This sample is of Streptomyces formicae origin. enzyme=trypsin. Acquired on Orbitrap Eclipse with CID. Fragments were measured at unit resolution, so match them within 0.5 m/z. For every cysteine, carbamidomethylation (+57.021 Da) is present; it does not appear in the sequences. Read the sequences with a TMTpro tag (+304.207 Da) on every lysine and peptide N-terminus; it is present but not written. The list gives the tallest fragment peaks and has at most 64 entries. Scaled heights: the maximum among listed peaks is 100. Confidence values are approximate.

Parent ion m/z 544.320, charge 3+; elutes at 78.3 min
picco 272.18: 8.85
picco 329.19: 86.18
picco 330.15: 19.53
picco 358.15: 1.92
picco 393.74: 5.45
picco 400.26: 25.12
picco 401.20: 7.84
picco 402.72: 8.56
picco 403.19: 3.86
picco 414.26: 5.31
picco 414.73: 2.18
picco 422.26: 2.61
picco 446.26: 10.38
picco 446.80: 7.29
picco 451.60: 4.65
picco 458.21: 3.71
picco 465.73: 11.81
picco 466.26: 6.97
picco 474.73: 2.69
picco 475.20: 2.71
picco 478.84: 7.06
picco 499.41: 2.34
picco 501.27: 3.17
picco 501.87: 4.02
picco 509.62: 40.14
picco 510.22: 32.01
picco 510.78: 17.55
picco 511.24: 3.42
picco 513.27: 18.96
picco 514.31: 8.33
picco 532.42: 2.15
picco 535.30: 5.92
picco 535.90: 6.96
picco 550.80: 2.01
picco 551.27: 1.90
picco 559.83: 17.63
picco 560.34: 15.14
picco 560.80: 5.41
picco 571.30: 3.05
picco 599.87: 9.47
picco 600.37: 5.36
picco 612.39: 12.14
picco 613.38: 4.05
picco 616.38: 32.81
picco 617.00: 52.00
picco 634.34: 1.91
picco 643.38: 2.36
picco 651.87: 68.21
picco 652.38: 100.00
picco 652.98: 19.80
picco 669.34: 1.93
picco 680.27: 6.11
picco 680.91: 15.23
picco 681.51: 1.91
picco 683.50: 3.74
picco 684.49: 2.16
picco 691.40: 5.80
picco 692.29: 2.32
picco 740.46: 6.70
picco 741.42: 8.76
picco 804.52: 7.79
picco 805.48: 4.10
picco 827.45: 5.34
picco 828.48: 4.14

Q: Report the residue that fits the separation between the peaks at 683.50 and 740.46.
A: The difference is 56.96, which corresponds to glycine (G), residue mass 57.02.

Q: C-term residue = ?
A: Residue: arginine (R).

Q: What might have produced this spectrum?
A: SLEGLSGAVLAGPR (very strong, 99%)

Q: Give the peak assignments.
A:
y2	272.18
y3	329.19
y4	400.26
y4+i	401.20
b5²⁺	402.72
y9²⁺	414.26
b6²⁺	446.26
b7-H2O²⁺	465.73
b7²⁺	474.73
y11²⁺	499.41
b8²⁺	510.22
y5	513.27
y5+i	514.31
b9²⁺	559.83
y6	612.39
y6+i	613.38
b10²⁺ or b3-H2O	616.38
b3	634.34
b11²⁺	652.38
y7	683.50
y7+i	684.49
b4	691.40
b4+i	692.29
y8	740.46
b5	804.52
b5+i	805.48
y9	827.45

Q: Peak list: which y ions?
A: y2, y3, y4, y5, y6, y7, y8, y9 and y11.

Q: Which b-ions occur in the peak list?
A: b3, b4, b5, b6, b7, b8, b9 and b11.